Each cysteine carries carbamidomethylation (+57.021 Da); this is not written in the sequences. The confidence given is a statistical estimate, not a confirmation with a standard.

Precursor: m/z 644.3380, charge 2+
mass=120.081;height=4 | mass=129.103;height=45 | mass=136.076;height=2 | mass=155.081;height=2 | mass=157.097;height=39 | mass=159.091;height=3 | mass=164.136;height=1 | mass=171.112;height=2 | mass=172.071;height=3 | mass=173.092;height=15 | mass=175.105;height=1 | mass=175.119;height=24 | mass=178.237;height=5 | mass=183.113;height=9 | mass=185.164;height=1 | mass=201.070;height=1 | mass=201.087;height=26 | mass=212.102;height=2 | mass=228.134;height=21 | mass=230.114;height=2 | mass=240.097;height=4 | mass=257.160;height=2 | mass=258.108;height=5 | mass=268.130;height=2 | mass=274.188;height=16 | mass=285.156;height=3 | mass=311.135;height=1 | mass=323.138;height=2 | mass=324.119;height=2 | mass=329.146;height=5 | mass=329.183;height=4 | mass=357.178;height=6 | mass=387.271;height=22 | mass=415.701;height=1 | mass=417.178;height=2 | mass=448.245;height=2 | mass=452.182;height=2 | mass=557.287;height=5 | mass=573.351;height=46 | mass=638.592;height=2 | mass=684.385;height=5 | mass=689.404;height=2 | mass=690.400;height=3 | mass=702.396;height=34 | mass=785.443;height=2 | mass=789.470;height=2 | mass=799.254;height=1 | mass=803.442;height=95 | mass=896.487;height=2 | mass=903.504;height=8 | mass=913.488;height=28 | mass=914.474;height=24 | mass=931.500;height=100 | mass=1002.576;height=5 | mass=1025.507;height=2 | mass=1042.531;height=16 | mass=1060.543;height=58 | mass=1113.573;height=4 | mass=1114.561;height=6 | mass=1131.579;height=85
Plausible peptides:
* GVAEQTEWLVR (confidence 0.99)
Modifications: none
Elemental formula: C57H90N16O18
Monoisotopic mass: 1286.6619 Da
Share of listed intensity explained: 91%
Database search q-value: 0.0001
Neutral mass: 1286.661 Da
Peak annotations:
y1	175.119
y2	274.188
y3	387.271
y4	573.351
y5	702.396
y6	803.442
y7	931.500
y8	1060.543
y9	1131.579
b2	157.097
b3	228.134
b4	357.178
y2-NH3	257.160
y5-H2O	684.385
y7-H2O	913.488
y7-NH3	914.474
y8-H2O	1042.531
y9-NH3	1114.561
y9-H2O^2	557.287
a2	129.103
a4	329.183
int. VA	171.112
int. AE-CO	173.092
int. AE	201.087
int. QT-H2O	212.102
int. QT	230.114
int. EQ-H2O	240.097
int. EQ	258.108
int. AEQ-H2O	311.135
int. AEQ	329.146
int. TEW	417.178
immonium W	159.091

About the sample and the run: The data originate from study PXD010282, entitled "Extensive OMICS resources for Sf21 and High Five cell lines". The study covers Spodoptera frugiperda and Trichoplusia ni. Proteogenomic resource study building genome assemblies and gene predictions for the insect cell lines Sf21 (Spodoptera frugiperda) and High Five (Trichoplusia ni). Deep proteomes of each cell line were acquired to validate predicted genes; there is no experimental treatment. Experimental condition: strain: High Five; material: cells; extract: tryptic peptides, high pH reversed-phase prefractionated; method: MaxQuant Andromeda peak list, HCD FTMS. Proteolysis was carried out with trypsin. Fragment peaks have been charge-reduced to 1+ wherever their charge could be determined.